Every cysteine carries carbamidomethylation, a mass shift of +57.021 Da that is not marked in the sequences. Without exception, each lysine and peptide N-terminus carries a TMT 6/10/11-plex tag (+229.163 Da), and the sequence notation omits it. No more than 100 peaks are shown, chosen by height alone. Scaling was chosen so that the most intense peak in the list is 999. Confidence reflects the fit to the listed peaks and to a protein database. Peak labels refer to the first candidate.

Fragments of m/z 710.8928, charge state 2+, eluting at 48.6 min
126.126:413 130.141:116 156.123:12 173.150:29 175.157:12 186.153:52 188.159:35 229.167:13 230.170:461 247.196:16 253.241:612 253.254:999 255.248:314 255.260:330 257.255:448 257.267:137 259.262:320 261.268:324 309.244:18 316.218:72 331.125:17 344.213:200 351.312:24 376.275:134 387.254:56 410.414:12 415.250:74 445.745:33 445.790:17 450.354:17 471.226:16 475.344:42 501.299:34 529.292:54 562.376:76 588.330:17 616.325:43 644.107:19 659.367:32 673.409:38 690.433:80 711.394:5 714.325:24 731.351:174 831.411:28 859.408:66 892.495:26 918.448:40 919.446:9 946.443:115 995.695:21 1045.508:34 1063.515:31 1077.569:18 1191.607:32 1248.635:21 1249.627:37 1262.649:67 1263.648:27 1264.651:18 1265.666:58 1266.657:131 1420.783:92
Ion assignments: y1 at 376.275, y2 at 475.344, y3 at 562.376, y4 at 690.433, y6 at 892.495, y8 at 1077.569, b1 at 344.213, b2 at 415.250, b3 at 529.292, b4 at 616.325, b5 at 731.351, b6 at 859.408, b7 at 946.443, b8 at 1045.508, y4-NH3 at 673.409, b5-NH3 at 714.325, a1 at 316.218, a2 at 387.254, a3 at 501.299, a4 at 588.330, a6 at 831.411, a7 at 918.448, precursor at 1420.783, int. SDQ at 331.125, cleaved tag at 230.170, tag reporter at 126.126, tag reporter at 130.141, a7 iso1 at 919.446
Possible peptides:
1. NANSDQSVK: 99%
Modified residues: only the fixed ones
Formula: C53[13C]8H103N15[15N]2O21
Backbone bonds with an ion: 8 of 8
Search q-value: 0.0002
Source protein: non-specific serine/threonine protein kinase (MGAL_10B030722, A0A8B6GUF9)
Taxon: Mytilus galloprovincialis
Observed mass: 1419.771 Da
Stretches of unproven order: none

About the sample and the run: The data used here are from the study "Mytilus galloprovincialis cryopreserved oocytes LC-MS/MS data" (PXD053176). The sample was taken from Mytilus galloprovincialis. The study tests how two cryoprotectants, dimethyl sulfoxide and ethylene glycol, affect Mediterranean mussel oocytes, either alone with flash freezing or followed by monitored slow freezing, against seawater controls. Oocytes from four females were split into five treatments. The 20 samples were TMT-labelled and pooled, so each run holds a mix of conditions. Sample conditions: material: oocytes; multiplexed conditions: seawater control, DMSO 1.5 M, ethylene glycol 1.5 M, each cryoprotectant with flash freezing or monitored slow freezing; fraction: 3. Proteolytic enzyme: trypsin. Instrument used: LTQ Orbitrap Elite.